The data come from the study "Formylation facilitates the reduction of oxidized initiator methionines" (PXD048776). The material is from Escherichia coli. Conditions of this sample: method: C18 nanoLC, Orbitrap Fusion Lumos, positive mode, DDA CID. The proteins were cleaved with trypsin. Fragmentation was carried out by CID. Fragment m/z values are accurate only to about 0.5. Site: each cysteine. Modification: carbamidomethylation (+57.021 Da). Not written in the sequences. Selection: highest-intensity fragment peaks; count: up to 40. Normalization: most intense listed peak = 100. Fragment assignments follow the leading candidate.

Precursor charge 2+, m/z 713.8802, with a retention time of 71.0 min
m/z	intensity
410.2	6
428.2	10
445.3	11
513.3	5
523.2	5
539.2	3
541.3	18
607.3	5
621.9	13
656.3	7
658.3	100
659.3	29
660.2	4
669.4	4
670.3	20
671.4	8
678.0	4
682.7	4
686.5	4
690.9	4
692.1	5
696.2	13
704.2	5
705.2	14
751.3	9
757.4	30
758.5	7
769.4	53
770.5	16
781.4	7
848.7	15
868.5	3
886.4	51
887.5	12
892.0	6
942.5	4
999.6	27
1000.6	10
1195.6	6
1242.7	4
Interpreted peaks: [(658.3, "y6"), (757.4, "y7"), (886.4, "y8"), (999.6, "y9"), (1242.7, "y12"), (621.9, "y12²⁺"), (428.2, "b5"), (541.3, "b6"), (670.3, "b7"), (769.4, "b8"), (1195.6, "b12"), (868.5, "y8-H2O"), (669.4, "y13-H2O²⁺"), (410.2, "b5-H2O"), (523.2, "b6-H2O"), (751.3, "b8-H2O"), (513.3, "a6"), (705.2, "parent-H2O²⁺"), (659.3, "y6 13C"), (671.4, "b7 13C"), (758.5, "y7 13C"), (770.5, "b8 13C"), (887.5, "y8 13C"), (1000.6, "y9 13C")]
Leading candidate: ALGGEIEVPTLDGR [99%]
Modifications: none; Formula: C61H103N17O22; Share of listed intensity explained: 82%; Backbone bonds with an ion: 6 of 13; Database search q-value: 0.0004; From protein: Chaperone protein DnaJ (dnaJ, Q8XA65); Residues: 275-288; Taxon: Escherichia coli; Neutral mass: 1425.746 Da